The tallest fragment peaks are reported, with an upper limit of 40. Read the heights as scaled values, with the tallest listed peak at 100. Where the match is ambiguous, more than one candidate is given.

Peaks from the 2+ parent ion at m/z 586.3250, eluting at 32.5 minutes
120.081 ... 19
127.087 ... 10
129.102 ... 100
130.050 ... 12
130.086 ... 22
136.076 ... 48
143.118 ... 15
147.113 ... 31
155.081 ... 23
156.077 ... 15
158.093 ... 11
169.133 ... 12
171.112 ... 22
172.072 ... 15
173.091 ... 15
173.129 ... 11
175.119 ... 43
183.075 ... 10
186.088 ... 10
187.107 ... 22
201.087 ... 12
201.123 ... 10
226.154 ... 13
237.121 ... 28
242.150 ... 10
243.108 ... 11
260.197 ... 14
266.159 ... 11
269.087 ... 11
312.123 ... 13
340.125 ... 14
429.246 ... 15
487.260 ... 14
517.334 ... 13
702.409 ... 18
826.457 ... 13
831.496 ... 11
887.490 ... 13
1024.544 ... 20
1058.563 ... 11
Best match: IGNGGAGQSGLIK (secure, 99%)
PTMs: none
Elemental formula: C49H86N16O17
Backbone bonds with an ion: 7 of 12
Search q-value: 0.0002
Order taken from the database: G4-A6, G7-Q8, S9-L11
Marked peaks:
129.102 y1-H2O
130.086 y1-NH3
143.118 a2
147.113 y1
171.112 b2
186.088 int. GGA
243.108 int. GGAG
260.197 y2
517.334 y5
702.409 y7
887.490 y10
1058.563 y12

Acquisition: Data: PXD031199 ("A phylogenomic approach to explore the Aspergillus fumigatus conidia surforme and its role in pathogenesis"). Conditions of this sample: material: conidial surface peptides (trypsin shaving); medium: potato dextrose agar. For digestion, trypsin was used. Acquisition was done on Q Exactive HF.